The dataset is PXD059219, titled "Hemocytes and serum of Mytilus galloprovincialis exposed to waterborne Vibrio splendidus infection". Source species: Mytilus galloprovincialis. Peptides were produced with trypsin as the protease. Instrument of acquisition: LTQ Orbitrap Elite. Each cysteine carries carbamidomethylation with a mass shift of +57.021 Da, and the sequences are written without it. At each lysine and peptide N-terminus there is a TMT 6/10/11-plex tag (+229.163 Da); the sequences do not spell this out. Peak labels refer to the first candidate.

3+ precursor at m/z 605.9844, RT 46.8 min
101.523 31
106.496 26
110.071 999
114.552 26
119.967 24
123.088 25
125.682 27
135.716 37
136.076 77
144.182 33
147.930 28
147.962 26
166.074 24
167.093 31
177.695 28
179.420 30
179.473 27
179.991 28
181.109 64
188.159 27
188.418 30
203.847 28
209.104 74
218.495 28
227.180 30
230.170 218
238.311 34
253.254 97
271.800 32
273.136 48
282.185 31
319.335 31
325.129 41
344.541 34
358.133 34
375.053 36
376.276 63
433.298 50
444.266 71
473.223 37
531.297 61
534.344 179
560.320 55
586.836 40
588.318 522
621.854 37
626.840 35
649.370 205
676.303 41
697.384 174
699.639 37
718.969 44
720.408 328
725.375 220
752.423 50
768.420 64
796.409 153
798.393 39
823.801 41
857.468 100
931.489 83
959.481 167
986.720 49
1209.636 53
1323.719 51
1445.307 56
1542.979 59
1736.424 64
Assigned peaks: {"110.071": "imm. H", "588.318": "b4", "720.408": "y5", "725.375": "b5", "230.170": "intact tag", "649.370": "y4", "534.344": "y3", "697.384": "a5", "959.481": "b7", "796.409": "b6", "857.468": "y6", "931.489": "a7", "136.076": "imm. Y", "209.104": "HA internal", "444.266": "b2", "768.420": "a6", "181.109": "HA-CO internal", "376.276": "y1", "531.297": "b3", "560.320": "a4", "433.298": "y2"}
Best candidate: VN[+0.9840]SGHAYHADTGK
Chance of being right: 98%
Modifications: deamidation on N2
Intensity explained: 69%
Backbone bonds with an ion: 11 of 12
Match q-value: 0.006
Measured neutral mass: 1814.931 Da